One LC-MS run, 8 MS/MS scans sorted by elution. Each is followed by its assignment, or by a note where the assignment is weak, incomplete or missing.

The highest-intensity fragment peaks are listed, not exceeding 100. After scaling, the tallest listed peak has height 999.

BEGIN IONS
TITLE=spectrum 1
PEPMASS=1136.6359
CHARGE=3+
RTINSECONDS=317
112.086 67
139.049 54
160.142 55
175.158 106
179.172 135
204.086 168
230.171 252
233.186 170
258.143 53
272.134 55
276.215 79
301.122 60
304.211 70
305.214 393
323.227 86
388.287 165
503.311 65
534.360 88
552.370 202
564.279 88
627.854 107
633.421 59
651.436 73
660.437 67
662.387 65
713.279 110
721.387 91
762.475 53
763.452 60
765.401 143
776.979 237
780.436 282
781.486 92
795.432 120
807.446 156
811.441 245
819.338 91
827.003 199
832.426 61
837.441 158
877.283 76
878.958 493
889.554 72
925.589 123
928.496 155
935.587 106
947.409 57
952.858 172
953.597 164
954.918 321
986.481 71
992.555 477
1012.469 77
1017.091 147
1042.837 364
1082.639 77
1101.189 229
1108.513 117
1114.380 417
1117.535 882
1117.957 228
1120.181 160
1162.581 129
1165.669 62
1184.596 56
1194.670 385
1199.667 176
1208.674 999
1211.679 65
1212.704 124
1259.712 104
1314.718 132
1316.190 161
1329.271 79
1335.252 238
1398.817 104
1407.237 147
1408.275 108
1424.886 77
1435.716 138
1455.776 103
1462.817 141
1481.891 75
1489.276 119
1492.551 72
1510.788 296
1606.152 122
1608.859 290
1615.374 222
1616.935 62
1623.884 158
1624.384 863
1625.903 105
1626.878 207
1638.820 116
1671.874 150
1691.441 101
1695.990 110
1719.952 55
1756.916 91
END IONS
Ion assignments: {"y2": 552.370, "y3": 651.436, "y6": 992.555, "y7": 1424.886, "y8": 1481.891, "b3": 953.597, "b4": 1082.639, "b5": 1211.679, "b7^2+": 721.387, "b10": 1756.916, "b10^2+": 878.958, "b11^2+": 928.496, "b14^2+": 1208.674, "b16^2+": 1314.718, "y2-H2O": 534.360, "y3-H2O": 633.421, "y4-H2O": 762.475, "y4-NH3": 763.452, "b3-H2O": 935.587, "b5-NH3": 1194.670, "b8-H2O": 1510.788, "b9-H2O": 1623.884, "b14-H2O^2+": 1199.667, "a3": 925.589, "internal VAGK(+304.21)": 660.437, "whole tag": 305.214}
Interpretation: (+304.21)-ESK(+304.21)EEETSIDVAGK(+304.21)PN(+0.98)EVTK(+304.21)
Reliability: 0.98

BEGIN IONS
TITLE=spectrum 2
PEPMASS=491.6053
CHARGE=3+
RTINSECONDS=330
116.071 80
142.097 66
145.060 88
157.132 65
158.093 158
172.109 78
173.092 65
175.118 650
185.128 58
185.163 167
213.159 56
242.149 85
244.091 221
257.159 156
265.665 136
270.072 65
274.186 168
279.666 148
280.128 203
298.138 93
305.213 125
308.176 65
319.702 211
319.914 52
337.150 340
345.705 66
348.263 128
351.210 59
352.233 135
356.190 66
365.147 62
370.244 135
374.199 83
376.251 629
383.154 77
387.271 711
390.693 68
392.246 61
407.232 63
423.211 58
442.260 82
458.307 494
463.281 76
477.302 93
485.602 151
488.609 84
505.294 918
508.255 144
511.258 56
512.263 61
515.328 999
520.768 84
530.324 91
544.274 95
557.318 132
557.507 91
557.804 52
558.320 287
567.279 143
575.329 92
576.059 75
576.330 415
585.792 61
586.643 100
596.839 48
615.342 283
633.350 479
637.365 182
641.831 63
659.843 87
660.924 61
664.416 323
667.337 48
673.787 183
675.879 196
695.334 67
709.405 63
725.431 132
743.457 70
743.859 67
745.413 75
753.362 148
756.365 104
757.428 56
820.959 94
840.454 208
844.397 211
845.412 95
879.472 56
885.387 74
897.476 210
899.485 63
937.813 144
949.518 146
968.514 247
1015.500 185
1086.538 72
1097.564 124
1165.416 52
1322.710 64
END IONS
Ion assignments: {"y1": 175.118, "y2": 274.186, "y3": 387.271, "y4": 458.307, "y5": 515.328, "y7": 725.431, "y8": 840.454, "y9": 897.476, "y10": 968.514, "y11": 1097.564, "b1": 376.251, "b2": 505.294, "b3": 576.330, "b4": 633.350, "b8": 1015.500, "b9": 1086.538, "y1-NH3": 158.093, "y2-NH3": 257.159, "y3-NH3": 370.244, "y9-H2O": 879.472, "b3-H2O": 558.320, "b4-H2O": 615.342, "a2": 477.302, "precursor-H2O^3+": 485.602, "internal AL-CO": 157.132, "internal AL": 185.128, "internal LV-CO": 185.163, "internal LV": 213.159, "internal LGA": 242.149, "internal AGD": 244.091, "internal GDN(-17.03)": 270.072, "internal GDN(-17.03)L": 383.154, "whole tag": 305.213}
Interpretation: (+304.21)-AEAGDN(-17.03)LGALVR
Reliability: 0.70

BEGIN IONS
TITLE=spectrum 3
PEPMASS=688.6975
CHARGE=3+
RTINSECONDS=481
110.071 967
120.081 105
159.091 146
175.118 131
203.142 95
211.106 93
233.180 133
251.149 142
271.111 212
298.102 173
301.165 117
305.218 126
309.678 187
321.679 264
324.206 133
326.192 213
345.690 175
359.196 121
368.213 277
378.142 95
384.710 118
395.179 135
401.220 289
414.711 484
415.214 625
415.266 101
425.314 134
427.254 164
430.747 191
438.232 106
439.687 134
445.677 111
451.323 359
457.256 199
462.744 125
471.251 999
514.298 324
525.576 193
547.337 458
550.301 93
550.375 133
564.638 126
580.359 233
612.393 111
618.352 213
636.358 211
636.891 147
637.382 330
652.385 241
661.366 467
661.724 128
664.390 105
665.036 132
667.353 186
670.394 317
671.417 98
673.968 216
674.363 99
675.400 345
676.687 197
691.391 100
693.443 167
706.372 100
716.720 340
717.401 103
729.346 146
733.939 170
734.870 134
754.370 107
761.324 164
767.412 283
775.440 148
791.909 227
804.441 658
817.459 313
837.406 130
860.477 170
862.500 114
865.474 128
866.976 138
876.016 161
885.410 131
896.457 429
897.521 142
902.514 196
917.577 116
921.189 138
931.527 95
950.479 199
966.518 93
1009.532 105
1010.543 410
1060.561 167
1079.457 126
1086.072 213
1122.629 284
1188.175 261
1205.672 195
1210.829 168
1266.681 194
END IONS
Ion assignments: {"y1": 175.118, "b3": 618.352, "b5": 860.477, "b6": 931.527, "b7": 1060.561, "y7-NH3^2+": 401.220, "imm. W": 159.091}
Interpretation: (+304.21)-QNALEAEWRTVQ(+0.98)ASR
Reliability: 0.30
Other possibilities: (+304.21)-QNALEAEWRTVQASR with an M+1 precursor 0.15
Deamidation and a 13C precursor both add about 1 Da.

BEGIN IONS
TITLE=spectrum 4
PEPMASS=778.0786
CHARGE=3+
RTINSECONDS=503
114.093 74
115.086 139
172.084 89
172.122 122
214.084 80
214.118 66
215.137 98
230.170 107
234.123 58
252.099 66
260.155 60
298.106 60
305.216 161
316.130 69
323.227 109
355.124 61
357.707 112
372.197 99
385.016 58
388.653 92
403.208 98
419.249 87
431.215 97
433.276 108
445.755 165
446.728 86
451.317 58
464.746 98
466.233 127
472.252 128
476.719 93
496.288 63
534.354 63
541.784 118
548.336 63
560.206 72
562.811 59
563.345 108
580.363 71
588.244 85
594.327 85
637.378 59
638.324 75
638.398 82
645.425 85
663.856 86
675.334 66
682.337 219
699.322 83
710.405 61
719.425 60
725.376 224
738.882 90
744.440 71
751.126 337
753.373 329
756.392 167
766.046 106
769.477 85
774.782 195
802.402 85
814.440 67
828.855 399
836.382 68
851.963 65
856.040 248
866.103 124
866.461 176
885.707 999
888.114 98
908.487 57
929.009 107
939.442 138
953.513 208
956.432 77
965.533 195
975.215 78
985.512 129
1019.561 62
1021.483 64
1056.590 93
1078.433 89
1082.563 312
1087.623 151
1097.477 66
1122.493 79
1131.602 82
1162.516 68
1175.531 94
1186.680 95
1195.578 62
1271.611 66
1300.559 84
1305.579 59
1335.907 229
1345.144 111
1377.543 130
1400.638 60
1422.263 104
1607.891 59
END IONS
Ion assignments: {"y9^2+": 464.746, "y10": 985.512, "y11": 1082.563, "y11^2+": 541.784, "b3": 682.337, "b4": 753.373, "b5": 866.461, "b6": 965.533, "y7-H2O": 756.392, "y14-NH3^2+": 725.376, "whole tag": 305.216}
Interpretation: (+304.21)-DDFALVQ(+0.98)RPGPGLSQEAAR
Reliability: 0.60

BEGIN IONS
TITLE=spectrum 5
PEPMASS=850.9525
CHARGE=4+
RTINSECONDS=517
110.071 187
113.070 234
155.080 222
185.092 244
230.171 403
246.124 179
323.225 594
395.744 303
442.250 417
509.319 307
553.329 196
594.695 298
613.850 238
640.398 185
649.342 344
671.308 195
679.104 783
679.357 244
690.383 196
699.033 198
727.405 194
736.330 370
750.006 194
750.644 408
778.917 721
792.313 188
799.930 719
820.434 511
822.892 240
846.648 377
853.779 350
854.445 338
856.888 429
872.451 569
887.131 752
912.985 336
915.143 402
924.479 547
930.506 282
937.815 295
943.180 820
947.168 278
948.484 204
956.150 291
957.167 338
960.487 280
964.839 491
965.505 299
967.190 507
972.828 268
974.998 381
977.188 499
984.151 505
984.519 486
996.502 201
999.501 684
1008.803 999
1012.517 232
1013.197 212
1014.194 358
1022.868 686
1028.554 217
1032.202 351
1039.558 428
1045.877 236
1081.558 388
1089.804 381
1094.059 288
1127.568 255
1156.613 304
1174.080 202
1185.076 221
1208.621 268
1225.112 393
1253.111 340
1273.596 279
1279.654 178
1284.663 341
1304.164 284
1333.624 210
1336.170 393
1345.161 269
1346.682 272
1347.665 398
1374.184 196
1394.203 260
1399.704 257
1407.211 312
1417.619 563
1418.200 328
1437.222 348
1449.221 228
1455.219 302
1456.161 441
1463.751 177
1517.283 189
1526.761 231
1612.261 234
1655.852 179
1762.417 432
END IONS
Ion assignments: -
Interpretation: no confident match

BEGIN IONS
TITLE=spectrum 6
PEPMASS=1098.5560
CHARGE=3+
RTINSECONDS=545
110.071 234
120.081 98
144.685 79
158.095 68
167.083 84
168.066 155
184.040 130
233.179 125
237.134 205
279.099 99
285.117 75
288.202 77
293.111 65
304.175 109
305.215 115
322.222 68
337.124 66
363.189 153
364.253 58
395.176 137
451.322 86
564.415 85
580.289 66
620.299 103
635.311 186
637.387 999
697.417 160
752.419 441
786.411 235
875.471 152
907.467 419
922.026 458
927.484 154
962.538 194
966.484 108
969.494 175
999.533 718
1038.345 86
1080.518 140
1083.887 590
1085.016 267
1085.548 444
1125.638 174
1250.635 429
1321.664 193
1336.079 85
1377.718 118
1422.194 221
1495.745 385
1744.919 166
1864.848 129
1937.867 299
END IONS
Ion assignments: {"y1": 451.322, "y3": 637.387, "y4": 752.419, "y6": 962.538, "y13": 1744.919, "y20^2+": 1250.635, "b6": 966.484, "b7": 1080.518, "b17^2+": 1085.016, "b23^2+": 1422.194, "y14-H2O^2+": 907.467, "imm. F": 120.081, "whole tag": 305.215}
Interpretation: (+304.21)-FNIDGN(+0.98)NERPSPPPNVDYPLDGEK(+304.21)
Reliability: 0.55
Other possibilities: (+304.21)-FN(+0.98)IDGNNERPSPPPNVDYPLDGEK(+304.21) 0.15; (+304.21)-FNIDGNN(+0.98)ERPSPPPNVDYPLDGEK(+304.21) 0.05
The peaks do not settle the modification site.

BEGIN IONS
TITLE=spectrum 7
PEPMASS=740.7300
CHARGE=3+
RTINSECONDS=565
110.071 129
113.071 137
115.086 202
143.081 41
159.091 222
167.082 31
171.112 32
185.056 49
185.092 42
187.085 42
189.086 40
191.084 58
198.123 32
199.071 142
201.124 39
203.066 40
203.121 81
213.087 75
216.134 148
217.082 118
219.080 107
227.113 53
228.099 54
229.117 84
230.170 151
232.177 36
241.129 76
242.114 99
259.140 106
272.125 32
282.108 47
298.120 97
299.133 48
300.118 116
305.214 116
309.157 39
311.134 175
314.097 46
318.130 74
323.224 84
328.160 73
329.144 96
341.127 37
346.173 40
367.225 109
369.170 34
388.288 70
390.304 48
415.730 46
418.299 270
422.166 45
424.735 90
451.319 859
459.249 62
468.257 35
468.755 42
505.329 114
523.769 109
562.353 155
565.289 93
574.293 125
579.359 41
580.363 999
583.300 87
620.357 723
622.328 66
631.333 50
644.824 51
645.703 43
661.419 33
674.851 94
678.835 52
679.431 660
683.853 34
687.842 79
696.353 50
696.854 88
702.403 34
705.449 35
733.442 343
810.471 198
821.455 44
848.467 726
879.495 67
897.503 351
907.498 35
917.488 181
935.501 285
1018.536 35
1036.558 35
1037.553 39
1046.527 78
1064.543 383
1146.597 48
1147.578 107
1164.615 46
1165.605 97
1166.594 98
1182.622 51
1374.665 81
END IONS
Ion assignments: {"y1": 451.319, "y2": 580.363, "y3": 679.431, "y4": 810.471, "y5": 897.503, "b1": 418.299, "b2": 505.329, "b3": 620.357, "b4": 733.442, "b5": 848.467, "b6": 935.501, "b7": 1064.543, "y2-H2O": 562.353, "y3-H2O": 661.419, "y5-H2O": 879.495, "b6-H2O": 917.488, "b7-H2O": 1046.527, "b8-H2O": 1147.578, "b10-NH3^2+": 696.353, "a1": 390.304, "a4": 705.449, "internal SD-H2O": 185.056, "internal SE-CO": 189.086, "internal SM-CO": 191.084, "internal SE-H2O": 199.071, "internal DL-CO": 201.124, "internal SD": 203.066, "internal SE": 217.082, "internal SM": 219.080, "internal DL": 229.117, "internal SET-H2O": 300.118, "internal SET": 318.130, "whole tag": 305.214, "b10-NH3^2+ iso1": 696.854}
Interpretation: (+304.21)-LSDLDSETRSMVEK(+304.21) with an M+2 precursor
Reliability: 0.90

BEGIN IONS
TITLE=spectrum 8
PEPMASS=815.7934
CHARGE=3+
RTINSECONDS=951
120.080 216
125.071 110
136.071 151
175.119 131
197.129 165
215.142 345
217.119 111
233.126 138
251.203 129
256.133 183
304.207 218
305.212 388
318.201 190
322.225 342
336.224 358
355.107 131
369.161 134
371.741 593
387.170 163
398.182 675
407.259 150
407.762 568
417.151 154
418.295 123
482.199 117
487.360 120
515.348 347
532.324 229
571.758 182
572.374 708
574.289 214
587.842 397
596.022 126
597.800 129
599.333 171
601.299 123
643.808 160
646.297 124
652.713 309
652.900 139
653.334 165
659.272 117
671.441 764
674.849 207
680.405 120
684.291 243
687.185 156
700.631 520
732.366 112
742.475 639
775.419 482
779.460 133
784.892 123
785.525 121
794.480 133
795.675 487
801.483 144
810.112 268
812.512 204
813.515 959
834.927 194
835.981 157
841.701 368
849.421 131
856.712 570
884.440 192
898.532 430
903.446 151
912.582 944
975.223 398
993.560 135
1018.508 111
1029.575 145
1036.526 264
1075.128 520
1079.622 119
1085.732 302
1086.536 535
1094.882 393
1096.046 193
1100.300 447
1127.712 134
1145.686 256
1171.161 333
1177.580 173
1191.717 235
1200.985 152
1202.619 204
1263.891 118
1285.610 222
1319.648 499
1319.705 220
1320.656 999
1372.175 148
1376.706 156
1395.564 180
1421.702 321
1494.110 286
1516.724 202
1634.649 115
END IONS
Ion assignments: {"y1": 175.119, "y7": 775.419, "y9": 1036.526, "y11": 1319.648, "b2": 515.348, "b3": 572.374, "b4": 671.441, "b5": 742.475, "b6": 813.515, "b7": 912.582, "y9-H2O": 1018.508, "a2": 487.360, "a6": 785.525, "precursor-NH3^3+": 810.112, "internal PSAM": 387.170, "internal PWN": 398.182, "internal PSAMIT": 601.299, "imm. F": 120.080, "whole tag": 305.212}
Interpretation: (+304.21)-PIGVAAVITPWNFPSAMITR
Reliability: 0.99

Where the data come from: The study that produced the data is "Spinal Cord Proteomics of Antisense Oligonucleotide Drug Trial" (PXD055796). The biological material was derived from Homo sapiens. Sample conditions: run type: fraction series; material: spinal cord tissue; extract: high-pH reversed-phase peptide fraction; fraction: 60. Enzyme: trypsin. Fragmentation: HCD; instrument: Orbitrap Astral.